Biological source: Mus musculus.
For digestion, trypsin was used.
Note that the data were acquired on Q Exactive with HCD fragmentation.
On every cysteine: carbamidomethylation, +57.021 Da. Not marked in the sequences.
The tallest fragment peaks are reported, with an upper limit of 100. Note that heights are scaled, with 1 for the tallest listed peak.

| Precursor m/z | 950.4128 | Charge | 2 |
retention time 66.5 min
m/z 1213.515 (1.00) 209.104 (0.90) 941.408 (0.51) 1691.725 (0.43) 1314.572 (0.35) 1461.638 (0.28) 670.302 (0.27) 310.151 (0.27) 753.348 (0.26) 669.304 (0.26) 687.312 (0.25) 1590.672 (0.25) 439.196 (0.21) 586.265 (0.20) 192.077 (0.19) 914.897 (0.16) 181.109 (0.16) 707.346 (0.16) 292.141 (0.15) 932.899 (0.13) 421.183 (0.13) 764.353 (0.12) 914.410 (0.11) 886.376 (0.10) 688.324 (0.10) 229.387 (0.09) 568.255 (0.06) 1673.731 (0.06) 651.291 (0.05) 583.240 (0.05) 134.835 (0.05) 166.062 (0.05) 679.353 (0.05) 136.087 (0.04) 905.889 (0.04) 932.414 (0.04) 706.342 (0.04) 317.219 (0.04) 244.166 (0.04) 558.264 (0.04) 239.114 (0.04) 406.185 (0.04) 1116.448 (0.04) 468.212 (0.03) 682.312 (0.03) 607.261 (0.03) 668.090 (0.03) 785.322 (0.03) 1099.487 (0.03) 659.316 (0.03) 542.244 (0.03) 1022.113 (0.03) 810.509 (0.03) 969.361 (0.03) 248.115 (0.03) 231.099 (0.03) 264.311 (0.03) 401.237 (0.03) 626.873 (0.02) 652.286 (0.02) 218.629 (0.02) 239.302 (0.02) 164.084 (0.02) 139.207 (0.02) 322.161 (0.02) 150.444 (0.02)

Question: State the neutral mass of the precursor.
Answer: First m/z − 1.00728, then × 2: 1898.811 Da.

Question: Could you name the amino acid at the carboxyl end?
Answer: R = arginine.

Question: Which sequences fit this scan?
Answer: AHTEFTPTETDTYACR
ID confidence: very high
Other possibilities: none found

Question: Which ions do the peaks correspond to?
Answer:
- 181.109: a2
- 209.104: b2
- 231.099: TE internal
- 239.114: HT internal
- 292.141: b3-H2O
- 310.151: b3
- 406.185: y3
- 421.183: b4-H2O
- 439.196: b4
- 558.264: b10++
- 568.255: b5-H2O
- 586.265: b5
- 607.261: y10++
- 652.286: y5-H2O
- 659.316: a6
- 669.304: b6-H2O
- 670.302: y5
- 687.312: b6
- 785.322: y6
- 886.376: y7
- 905.889: y15-H2O++
- 914.897: y15++
- 941.408: prec-H2O++
- 1116.448: y9
- 1213.515: y10
- 1314.572: y11
- 1461.638: y12
- 1590.672: y13
- 1673.731: y14-H2O
- 1691.725: y14

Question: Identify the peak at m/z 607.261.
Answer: The peak at m/z 607.261 is the ion y10++, which here means the last 10 residues (PTETDTYACR), charge 2+.